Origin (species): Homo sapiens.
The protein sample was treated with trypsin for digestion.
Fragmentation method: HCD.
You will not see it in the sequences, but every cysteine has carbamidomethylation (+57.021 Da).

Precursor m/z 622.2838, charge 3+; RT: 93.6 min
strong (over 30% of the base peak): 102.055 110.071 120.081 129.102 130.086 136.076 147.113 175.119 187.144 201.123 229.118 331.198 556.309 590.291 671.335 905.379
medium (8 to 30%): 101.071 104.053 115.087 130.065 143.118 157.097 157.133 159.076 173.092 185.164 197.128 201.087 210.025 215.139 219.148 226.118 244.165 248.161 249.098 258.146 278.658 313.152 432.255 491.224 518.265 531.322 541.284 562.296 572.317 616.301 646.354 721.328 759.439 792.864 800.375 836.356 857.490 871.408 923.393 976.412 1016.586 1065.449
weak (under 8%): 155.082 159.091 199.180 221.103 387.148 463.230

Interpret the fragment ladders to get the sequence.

Precursor: m/z 622.2838; charge: 3+; neutral mass: 1863.830 Da.

Stepping through the y ions from the C-terminus, beginning from water plus a proton (19.018):
y1 147.113: +128.095 = K
y2 244.165: +97.052 = P
y3 331.198: +87.033 = S
y5 556.309: +225.111 = possibly P + Q
y6 671.335: +115.026 = D
y7 800.375: +129.040 = E
y8 871.408: +71.033 = A
Gap between the last y ion and the whole peptide (MH+): 993.43 = residues left unassigned

b series, N-terminal end first, starting from the mass of a proton (1.007):
b(n) 491.224: +490.217 = residues left unassigned
b(n) 590.291: +99.067 = V
b(n) 721.328: +131.037 = M
b(n) 836.356: +115.028 = D
b(n) 923.393: +87.037 = S
b(n) 1065.449: +142.056 = tentatively A + A

Given the precursor mass, the b ion at 923.393 and the y ion at 871.408 break bonds that are 71.04 apart: A

Putting the steps together: (490.217 Da)VMDSAAED(225.111 Da)SPK. This is not a full sequence.

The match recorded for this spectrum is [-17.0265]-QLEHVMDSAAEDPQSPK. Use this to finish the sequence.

490.217: [-17.0265]-QLEH, 490.218 by calculation
225.111: PQ, 225.111 by calculation
Its calculated mass is 1863.831 Da, and the precursor gives 1863.830.

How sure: very strong
Annotation: y1 at 147.113; y2 at 244.165; y3 at 331.198; y5 at 556.309; y5++ at 278.658; y6 at 671.335; y7 at 800.375; y8 at 871.408; b4 at 491.224; b5 at 590.291; b6 at 721.328; b7 at 836.356; b8 at 923.393; b10 at 1065.449; y1-H2O at 129.102; y1-NH3 at 130.086; y3-H2O++ at 157.097; b8-H2O at 905.379; b9-H2O at 976.412; a2 at 197.128; a4 at 463.230; a5 at 562.296; internal SA at 159.076; internal AE-CO at 173.092; internal AE at 201.087; internal PQ at 226.118; internal PQS at 313.152; internal AAED at 387.148; imm Q at 101.071; imm E at 102.055; imm M at 104.053; imm H at 110.071